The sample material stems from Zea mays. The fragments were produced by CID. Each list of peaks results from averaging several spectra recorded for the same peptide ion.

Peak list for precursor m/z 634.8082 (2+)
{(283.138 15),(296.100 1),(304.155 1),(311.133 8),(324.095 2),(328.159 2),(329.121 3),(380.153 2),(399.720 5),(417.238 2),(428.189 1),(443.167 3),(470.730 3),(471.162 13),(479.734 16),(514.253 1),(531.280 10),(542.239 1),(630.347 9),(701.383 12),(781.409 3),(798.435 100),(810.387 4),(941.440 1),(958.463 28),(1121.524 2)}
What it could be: {"FYC[Carbamidomethyl]PAVNIER": "99%"}
Modified residues: carbamidomethylation on C3
Molecular formula: C57H85N15O16S
Calculated mass: 1267.6019 Da
Backbone bonds with an ion: 8 of 9
Residues whose order the peaks leave open: E9-R10
Peaks accounted for: a2 283.138 | int. YC[Carbamidomethyl]-CO 296.100 | y2 304.155 | b2 311.133 | int. YC[Carbamidomethyl] 324.095 | int. C[Carbamidomethyl]PA 329.121 | y7 2+ 399.720 | y3 417.238 | int. C[Carbamidomethyl]PAV 428.189 | a3 443.167 | y8-H2O 2+ 470.730 | b3 471.162 | y8 2+ 479.734 | y4-NH3 514.253 | y4 531.280 | y5 630.347 | y6 701.383 | y7-NH3 781.409 | y7 798.435 | y8-NH3 941.440 | y8 958.463 | y9 1121.524